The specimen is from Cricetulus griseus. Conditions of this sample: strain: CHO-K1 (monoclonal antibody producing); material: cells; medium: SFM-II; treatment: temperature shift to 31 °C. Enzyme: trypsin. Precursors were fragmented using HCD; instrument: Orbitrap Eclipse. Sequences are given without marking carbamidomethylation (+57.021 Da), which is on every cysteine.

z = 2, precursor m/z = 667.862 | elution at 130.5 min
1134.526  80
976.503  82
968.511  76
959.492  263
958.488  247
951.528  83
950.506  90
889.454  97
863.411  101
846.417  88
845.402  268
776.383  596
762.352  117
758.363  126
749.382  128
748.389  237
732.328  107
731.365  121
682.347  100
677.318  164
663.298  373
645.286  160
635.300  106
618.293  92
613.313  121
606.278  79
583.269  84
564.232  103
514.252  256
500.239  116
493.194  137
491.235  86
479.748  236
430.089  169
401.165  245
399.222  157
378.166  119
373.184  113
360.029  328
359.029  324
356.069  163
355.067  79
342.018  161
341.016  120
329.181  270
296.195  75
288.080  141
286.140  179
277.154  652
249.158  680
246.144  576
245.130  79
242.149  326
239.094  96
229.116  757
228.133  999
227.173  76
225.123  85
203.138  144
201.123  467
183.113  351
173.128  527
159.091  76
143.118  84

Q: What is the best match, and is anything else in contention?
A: IYVDDGLISLQV
Certainty: almost certain

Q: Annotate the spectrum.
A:
m/z 228.133: y2-18
m/z 229.116: y2-17
m/z 246.144: y2
m/z 249.158: a2
m/z 277.154: b2
m/z 286.140: int(DGL)
m/z 288.080: int(DDG)
m/z 329.181: int(SLQ)
m/z 378.166: int(YVD)
m/z 399.222: int(DGLI)
m/z 401.165: int(DDGL)
m/z 493.194: int(YVDD)
m/z 606.278: b5
m/z 635.300: a6
m/z 645.286: b6-18
m/z 663.298: b6
m/z 748.389: a7
m/z 758.363: b7-18
m/z 776.383: b7
m/z 889.454: b8
m/z 958.488: b9-18
m/z 959.492: y9
m/z 976.503: b9

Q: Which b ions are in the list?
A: b2, b5, b6, b7, b8 and b9.

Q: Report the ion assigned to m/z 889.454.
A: m/z: 889.454 | Ion: b8 | Description: the first 8 residues (IYVDDGLI), charge 1+

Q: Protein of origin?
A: Pyruvate kinase (H671_4g13041, A0A098KXC0), residues 280 to 291 (shared; other genes: 3).